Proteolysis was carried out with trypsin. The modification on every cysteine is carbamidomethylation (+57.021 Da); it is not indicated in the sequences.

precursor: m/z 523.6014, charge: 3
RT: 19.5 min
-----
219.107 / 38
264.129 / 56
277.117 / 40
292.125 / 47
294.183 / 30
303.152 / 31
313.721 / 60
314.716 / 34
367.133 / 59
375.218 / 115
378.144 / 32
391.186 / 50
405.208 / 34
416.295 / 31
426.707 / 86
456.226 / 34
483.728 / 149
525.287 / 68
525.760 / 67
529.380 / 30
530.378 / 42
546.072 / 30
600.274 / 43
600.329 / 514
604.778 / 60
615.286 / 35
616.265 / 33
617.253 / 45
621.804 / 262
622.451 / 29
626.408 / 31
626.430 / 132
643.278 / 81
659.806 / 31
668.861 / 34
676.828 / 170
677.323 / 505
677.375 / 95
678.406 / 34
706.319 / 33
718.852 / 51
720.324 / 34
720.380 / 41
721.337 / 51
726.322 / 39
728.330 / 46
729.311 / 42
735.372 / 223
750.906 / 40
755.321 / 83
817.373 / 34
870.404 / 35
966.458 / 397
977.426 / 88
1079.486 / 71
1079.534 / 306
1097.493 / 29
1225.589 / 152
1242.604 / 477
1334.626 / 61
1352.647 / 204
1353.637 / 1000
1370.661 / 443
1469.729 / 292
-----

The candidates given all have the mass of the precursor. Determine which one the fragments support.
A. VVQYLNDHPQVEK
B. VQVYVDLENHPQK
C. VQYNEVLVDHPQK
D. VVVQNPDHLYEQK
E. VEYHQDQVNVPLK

Choice A, VVQYLNDHPQVEK. b and y ions with a match: 11 for A, 5 for B, 2 for C, 3 for D and 2 for E.

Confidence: 0.99
Fragment annotation:
y11-17: 1353.637
y5: 600.329
y11-17^2: 677.323
y10: 1242.604
y11: 1370.661
y8: 966.458
y9: 1079.534
y12: 1469.729
y10^2: 621.804
y12^2: 735.372
y11-18: 1352.647
y11-18^2: 676.828
y10-17: 1225.589
y8^2: 483.728
y3: 375.218
y7^2: 426.707
int NDH: 367.133
int QY: 292.125
int QYL: 405.208